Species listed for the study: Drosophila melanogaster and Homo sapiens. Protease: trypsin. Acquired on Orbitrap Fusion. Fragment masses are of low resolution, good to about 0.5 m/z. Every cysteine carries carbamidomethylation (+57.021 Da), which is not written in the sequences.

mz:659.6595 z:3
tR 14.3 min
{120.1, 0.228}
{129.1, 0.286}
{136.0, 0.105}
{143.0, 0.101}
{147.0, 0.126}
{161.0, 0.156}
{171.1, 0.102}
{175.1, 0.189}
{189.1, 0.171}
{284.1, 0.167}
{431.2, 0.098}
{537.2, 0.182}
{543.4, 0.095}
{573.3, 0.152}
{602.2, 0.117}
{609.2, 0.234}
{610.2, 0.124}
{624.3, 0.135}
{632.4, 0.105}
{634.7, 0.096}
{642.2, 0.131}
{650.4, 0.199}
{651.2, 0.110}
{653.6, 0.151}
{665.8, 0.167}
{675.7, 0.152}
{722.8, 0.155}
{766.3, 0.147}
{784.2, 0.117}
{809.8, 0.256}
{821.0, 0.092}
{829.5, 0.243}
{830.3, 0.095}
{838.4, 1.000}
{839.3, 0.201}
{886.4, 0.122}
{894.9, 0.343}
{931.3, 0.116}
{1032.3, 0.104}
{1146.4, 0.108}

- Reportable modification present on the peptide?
  No, none.

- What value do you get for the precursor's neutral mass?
  With 1.00728 as the proton mass, (m/z − 1.00728) × 3 = 1975.957 Da.

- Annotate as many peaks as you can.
  y1 +R at 175.1, y4 +PHK at 537.2, y5 +S at 624.3, y6 +C at 784.2, y7 +F at 931.3, y8 +T at 1032.3, y9 +N at 1146.4, y10++ +A at 609.2, y11++ +I at 665.8, y12++ +N at 722.8, y14++ +SS at 809.8, y15++ +G at 838.4, y16++ +I at 894.9, b2 +ST at 189.1, b2-H2O at 171.1, b3-H2O at 284.1, a2 at 161.0, y13++ or y6-H2O at 766.3, prec-H2O+++ at 653.6, imm F at 120.1

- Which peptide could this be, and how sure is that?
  {"STIGSSNIANTFCSPHKR": "99%"}

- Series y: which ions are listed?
  y1, y4, y5, y6, y7, y8, y9, y10, y11, y12, y14, y15 and y16.

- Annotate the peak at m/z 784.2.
  The peak at m/z 784.2 comes from y6, that is, the last 6 residues (CSPHKR), charge 1+.